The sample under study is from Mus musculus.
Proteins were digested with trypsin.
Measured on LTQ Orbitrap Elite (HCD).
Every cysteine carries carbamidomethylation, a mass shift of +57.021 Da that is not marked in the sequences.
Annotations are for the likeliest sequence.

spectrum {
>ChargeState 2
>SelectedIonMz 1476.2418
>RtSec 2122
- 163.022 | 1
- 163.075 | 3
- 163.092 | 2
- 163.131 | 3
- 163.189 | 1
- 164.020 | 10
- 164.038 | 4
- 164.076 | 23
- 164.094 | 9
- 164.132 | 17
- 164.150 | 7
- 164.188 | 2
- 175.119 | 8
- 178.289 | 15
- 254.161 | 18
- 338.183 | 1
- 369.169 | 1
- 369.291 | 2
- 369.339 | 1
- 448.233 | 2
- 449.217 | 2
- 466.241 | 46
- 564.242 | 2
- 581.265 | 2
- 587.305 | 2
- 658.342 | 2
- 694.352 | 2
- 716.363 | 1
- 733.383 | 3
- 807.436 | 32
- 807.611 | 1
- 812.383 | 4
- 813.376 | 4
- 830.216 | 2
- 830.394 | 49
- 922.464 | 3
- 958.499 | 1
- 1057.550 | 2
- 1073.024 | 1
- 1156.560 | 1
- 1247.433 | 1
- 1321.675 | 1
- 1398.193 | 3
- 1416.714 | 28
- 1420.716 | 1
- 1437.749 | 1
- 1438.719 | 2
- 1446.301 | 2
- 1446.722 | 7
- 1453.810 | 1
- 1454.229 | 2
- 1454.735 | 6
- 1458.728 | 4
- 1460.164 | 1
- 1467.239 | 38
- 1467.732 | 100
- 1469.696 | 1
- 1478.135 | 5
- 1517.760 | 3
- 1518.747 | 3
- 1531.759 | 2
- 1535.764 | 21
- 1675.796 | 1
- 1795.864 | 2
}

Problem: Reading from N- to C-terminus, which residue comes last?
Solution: Arginine, R.

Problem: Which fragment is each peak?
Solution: {"1467.73": "precursor-NH3++", "830.39": "b7", "466.24": "y3", "1467.24": "precursor-H2O++", "807.44": "y6", "1416.71": "y11", "1535.76": "b13", "254.16": "b2", "175.12": "y1", "813.38": "b7-NH3", "812.38": "b7-H2O", "1518.75": "b13-NH3", "1398.19": "y23++", "922.46": "y7", "1517.76": "b13-H2O", "581.27": "y4", "449.22": "y3-NH3", "564.24": "y4-NH3", "658.34": "b5", "694.35": "y5", "1057.55": "b9", "1531.76": "y12", "448.23": "y3-H2O", "587.31": "b4", "1156.56": "y9", "1321.68": "b11", "1073.02": "b18++", "958.50": "b8", "338.18": "y2"}

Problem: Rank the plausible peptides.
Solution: RPWFAGDKVTYVDFLAYDILDQYR, near certain, 99%

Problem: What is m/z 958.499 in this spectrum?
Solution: The ion at m/z 958.499 is b8, corresponding to the first 8 residues (RPWFAGDK), charge 1+.

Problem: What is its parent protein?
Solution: Glutathione S-transferase Mu 3 (Gstm3, P19639), residues 145 to 168 (other genes whose proteins hold it: 1).

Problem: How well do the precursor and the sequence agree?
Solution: A theoretical m/z of 1476.2400 puts the error at +1.2 ppm.

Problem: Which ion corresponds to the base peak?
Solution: The annotation at m/z 1467.732 is precursor-NH3++, which stands for the whole peptide after loss of ammonia.